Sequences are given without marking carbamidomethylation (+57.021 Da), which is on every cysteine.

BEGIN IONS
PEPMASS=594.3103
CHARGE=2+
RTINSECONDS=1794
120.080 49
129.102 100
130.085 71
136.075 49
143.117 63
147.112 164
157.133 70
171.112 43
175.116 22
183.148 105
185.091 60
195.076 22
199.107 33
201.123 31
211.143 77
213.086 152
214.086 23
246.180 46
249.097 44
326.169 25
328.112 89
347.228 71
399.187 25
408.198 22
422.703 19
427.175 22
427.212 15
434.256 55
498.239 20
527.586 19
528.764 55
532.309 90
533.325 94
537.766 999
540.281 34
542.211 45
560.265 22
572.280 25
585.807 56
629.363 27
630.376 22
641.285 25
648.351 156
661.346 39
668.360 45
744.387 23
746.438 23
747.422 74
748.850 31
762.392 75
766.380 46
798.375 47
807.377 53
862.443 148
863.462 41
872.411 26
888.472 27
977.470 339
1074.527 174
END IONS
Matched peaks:
147.11: y1+ +K
246.18: y2+ +V
347.23: y3+ +T
434.26: y4+ +S
533.33: y5+ +V
648.35: y6+ +D
747.42: y7+ +V
862.44: y8+ +D
977.47: y9+ +D
1074.53: y10+ +P
537.77: y10++
211.14: b2+ +LP
326.17: b3+ +D
129.10: y1-H2O+
130.09: y1-NH3+
528.76: y10-H2O++
183.15: a2+
185.09: internal PD-CO
201.12: internal TV
213.09: internal PD
328.11: internal PDD
Top hit: LPDDVDVSTVK
Match probability: 0.99
Lower-ranked matches: none close
Modifications: none
Elemental formula: C51H86N12O20
Matched intensity: 69%
Bond coverage: 10 of 10
Source protein: Heat shock protein Hsp-12.2 (hsp-12.2, P34328)
Protein's organism: Caenorhabditis elegans

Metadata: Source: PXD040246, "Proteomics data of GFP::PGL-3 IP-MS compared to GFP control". The origin of the sample is Caenorhabditis elegans. The enzyme used for digestion was trypsin. Acquisition details: instrument Orbitrap Exploris 480, fragmentation HCD.